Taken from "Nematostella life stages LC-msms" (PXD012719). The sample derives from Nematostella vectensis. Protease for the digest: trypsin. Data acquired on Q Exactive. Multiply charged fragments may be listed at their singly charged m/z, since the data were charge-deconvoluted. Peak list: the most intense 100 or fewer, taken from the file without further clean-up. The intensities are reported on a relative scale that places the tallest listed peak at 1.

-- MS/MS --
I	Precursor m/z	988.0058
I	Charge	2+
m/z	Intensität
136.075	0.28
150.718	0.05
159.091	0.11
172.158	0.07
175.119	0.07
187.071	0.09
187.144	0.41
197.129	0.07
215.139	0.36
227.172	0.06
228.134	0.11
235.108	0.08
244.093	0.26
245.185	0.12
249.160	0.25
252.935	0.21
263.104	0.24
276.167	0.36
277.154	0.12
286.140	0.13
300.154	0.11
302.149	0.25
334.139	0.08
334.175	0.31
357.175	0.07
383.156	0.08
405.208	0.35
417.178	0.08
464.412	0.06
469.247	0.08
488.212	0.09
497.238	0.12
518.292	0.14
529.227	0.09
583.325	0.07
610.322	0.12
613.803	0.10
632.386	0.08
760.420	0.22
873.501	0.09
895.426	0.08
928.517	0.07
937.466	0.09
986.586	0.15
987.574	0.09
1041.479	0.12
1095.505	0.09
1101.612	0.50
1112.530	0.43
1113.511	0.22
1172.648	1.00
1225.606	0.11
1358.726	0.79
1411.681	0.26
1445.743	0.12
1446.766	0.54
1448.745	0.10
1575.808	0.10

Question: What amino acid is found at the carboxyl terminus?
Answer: Leucine or isoleucine [L/I].

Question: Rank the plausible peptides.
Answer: YLGYLSSEQALADFATLI
Probability: 99%
Other contenders: none close

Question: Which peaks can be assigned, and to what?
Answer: [(245.185, "y2"), (277.154, "b2"), (334.175, "b3"), (497.238, "b4"), (610.322, "b5"), (1041.479, "b9"), (1112.530, "b10"), (1225.606, "b11"), (1411.681, "b13"), (895.426, "b8-18"), (1095.505, "b10-17"), (249.160, "a2"), (469.247, "a4"), (300.154, "internal LAD"), (334.139, "internal ADF"), (136.075, "imm(Y)")]

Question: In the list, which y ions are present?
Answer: y2.

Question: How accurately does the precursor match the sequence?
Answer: A theoretical m/z of 988.0066 puts the error at -0.8 ppm.

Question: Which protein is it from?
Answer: Lysosomal Pro-X carboxypeptidase (NEMVEDRAFT_v1g120931, A7SJW1), residues 84 to 101.